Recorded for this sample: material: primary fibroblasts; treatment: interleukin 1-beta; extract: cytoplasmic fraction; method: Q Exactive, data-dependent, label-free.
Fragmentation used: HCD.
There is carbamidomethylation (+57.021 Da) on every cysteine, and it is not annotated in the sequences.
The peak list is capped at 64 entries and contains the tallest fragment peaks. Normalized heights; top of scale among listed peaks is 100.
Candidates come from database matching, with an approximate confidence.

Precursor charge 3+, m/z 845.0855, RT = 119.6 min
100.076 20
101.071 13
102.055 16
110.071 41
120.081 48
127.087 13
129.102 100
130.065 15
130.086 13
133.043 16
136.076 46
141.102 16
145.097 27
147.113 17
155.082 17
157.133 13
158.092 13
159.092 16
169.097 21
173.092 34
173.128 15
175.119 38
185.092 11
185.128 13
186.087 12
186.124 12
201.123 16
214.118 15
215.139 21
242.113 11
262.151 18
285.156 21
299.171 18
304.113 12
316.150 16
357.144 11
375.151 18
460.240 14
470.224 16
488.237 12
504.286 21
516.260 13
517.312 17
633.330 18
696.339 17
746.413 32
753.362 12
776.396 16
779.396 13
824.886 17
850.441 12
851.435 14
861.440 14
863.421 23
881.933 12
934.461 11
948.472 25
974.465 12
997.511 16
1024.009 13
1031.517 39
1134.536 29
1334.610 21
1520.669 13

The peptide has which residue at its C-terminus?
Lysine, i.e. K.

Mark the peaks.
147.113 [y1 +K], 504.286 [y4 +NSR], 633.330 [y5 +E], 746.413 [y6 +L], 861.440 [y7 +D], 948.472 [y8 +S], 1134.536 [y10 +GE], 1334.610 [y12 +AE], 1520.669 [y14 +AD], 824.886 [y15++ +K], 173.092 [b2 +AT], 375.151 [b4 +SD], 488.237 [b5 +L], 129.102 [y1-H2O], 130.086 [y1-NH3], 155.082 [b2-H2O], 242.113 [b3-H2O], 357.144 [b4-H2O], 470.224 [b5-H2O], 145.097 [a2], 460.240 [a5], 285.156 [int VNA], 299.171 [int NAI], 304.113 [int TSD], 316.150 [int SDL], 102.055 [E immonium]

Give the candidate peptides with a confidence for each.
1) ATSDLVNAIKADAEGESDLENSRK | confident

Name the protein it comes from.
Talin-1 (TLN1, Q9Y490), residues 832 to 855.

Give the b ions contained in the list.
b2, b4 and b5.